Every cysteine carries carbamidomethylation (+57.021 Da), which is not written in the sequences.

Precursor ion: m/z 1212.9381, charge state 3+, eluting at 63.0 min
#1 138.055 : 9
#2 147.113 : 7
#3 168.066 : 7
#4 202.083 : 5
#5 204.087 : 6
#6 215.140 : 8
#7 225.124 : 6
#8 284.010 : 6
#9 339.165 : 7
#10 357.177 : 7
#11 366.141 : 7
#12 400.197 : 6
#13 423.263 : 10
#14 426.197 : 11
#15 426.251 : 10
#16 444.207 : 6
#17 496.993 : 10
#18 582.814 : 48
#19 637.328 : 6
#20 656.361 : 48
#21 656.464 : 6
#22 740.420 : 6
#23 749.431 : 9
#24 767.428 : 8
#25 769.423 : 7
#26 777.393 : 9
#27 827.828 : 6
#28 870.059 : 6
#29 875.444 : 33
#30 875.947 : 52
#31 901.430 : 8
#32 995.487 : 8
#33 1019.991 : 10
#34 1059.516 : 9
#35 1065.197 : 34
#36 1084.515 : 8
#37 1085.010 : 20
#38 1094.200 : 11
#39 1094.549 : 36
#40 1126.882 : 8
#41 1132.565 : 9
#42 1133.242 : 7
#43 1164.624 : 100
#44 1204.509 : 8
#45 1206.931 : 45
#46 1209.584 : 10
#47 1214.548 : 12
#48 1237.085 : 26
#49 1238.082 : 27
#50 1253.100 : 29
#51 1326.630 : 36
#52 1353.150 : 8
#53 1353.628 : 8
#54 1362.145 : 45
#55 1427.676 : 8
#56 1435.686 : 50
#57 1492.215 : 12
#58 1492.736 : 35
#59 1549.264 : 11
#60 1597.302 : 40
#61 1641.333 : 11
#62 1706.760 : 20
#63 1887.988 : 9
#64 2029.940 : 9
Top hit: ELNSPILFAFSHLESSDGEAGRDPPAKDVMPGPR (fairly confident)
Share of listed intensity explained: 65%; Bond coverage: 14 of 33; Taxon: Homo sapiens; Measured neutral mass: 3635.792 Da; Order not fixed by the main ion series: E1-N3, P5-I6, H12-L13, S15-D17, G18-D23, P24-D28, V29-M30, P31-R34
Matched peaks:
202.083 int NS
215.140 a2+
225.124 b2-H2O+
339.165 b3-H2O+
357.177 b3+
400.197 int AGRD
426.197 b4-H2O+
426.251 y4+
444.207 b4+
582.814 y11++
637.328 b6-NH3+
656.361 y6+
749.431 b7-H2O+
767.428 b7+
875.444 y17++
875.947 y17++ isotope
1019.991 y20++
1084.515 y21++
1085.010 y21++ isotope
1164.624 y11+
1206.931 precursor-H2O+++
1209.584 y23++
1237.085 b23++
1253.100 y24++
1326.630 y25++
1353.150 y26-H2O++
1353.628 y26-NH3++
1362.145 y26++
1435.686 y27++
1492.215 y28++
1597.302 y30++

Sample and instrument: The sample was taken from Homo sapiens. Protein cleavage by trypsin. How were the ions fragmented? By HCD.